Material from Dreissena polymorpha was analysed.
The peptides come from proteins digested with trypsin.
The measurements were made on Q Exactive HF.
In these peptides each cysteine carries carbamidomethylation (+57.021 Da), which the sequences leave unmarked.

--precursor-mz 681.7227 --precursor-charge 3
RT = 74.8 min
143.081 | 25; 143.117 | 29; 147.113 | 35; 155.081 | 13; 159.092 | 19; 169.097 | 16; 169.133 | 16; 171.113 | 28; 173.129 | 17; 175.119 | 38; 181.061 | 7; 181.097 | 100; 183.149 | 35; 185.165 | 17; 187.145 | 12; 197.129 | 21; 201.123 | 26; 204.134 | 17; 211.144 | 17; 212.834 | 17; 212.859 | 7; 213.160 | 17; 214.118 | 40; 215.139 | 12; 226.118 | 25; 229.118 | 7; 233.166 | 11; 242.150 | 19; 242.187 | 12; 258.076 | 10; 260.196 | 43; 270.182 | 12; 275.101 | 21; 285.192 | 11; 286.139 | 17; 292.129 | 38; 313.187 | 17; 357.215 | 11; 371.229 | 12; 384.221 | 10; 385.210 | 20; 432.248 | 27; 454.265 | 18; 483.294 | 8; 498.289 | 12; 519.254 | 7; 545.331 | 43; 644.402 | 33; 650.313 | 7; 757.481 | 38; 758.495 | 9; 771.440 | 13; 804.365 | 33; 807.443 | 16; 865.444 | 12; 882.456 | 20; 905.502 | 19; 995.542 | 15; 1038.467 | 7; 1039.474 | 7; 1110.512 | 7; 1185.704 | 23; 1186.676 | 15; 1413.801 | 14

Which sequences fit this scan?
YQPLKDISNGGIIVLGDIK - 0.99

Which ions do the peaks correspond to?
y1 +K = 147.113 | y2 +I = 260.196 | y4 +GD = 432.248 | y5 +L = 545.331 | y6 +V = 644.402 | y7 +I = 757.481 | y12 = 1185.704 | y14 +DI = 1413.801 | y15²⁺ +K = 771.440 | b2 +YQ = 292.129 | y2-H2O = 242.187 | y3-H2O = 357.215 | b2-NH3 = 275.101 | internal-VLG = 270.182 | internal-LGD = 286.139 | internal-VLGD = 385.210 | internal-PLKD = 454.265